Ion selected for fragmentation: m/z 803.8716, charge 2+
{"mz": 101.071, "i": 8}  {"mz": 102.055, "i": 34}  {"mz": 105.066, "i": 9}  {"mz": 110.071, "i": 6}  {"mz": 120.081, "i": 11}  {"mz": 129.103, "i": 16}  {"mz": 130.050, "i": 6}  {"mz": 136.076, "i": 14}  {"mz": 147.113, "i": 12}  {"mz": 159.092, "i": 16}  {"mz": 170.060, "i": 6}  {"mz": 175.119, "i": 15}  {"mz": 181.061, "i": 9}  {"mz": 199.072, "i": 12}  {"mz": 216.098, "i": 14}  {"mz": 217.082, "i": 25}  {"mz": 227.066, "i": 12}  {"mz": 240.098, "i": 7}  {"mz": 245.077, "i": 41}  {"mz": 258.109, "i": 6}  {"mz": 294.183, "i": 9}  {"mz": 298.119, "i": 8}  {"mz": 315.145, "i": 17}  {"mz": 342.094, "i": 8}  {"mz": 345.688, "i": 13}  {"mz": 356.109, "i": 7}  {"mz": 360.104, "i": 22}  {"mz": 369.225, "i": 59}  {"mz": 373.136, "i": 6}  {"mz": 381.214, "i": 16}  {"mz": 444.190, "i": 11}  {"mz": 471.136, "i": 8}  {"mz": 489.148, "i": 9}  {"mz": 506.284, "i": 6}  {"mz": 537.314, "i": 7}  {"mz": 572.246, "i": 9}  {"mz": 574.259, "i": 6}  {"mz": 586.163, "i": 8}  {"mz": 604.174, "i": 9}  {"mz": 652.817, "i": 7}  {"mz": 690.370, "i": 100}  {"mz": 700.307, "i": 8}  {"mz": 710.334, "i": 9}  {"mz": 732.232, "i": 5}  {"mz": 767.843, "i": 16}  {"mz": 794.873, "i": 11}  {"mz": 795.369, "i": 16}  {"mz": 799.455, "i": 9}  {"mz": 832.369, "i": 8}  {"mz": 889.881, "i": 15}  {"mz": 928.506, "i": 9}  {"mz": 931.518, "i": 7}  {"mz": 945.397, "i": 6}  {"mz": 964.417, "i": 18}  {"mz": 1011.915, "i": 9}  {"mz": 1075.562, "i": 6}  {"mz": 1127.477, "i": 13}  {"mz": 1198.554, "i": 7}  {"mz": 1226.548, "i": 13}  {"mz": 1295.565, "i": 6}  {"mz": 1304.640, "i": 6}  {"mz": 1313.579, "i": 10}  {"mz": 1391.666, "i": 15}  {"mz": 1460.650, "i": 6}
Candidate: RSQSDNFEYVSFK (probable)
Chemical formula: C71H103N19O24 | Precursor mass error: -8.5 ppm | Cleavages seen: 6 of 12 | Measured neutral mass: 1605.729 Da
Labelled peaks: [(147.113, "y1"), (294.183, "y2"), (381.214, "y3"), (574.259, "b5"), (964.417, "b8"), (1127.477, "b9"), (1226.548, "b10"), (1313.579, "b11"), (1460.650, "b12"), (129.103, "y1-H2O"), (1295.565, "b11-H2O"), (1198.554, "a10"), (794.873, "p-H2O(2+)"), (795.369, "p-NH3(2+)"), (101.071, "Q immonium"), (102.055, "E immonium"), (120.081, "F immonium"), (136.076, "Y immonium")]

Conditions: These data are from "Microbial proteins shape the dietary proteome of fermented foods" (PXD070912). Sample details: material: tempeh; extract: SDS lysate, S-Trap tryptic peptides. Enzyme: trypsin. MS/MS on Orbitrap Exploris 480, fragmentation by HCD.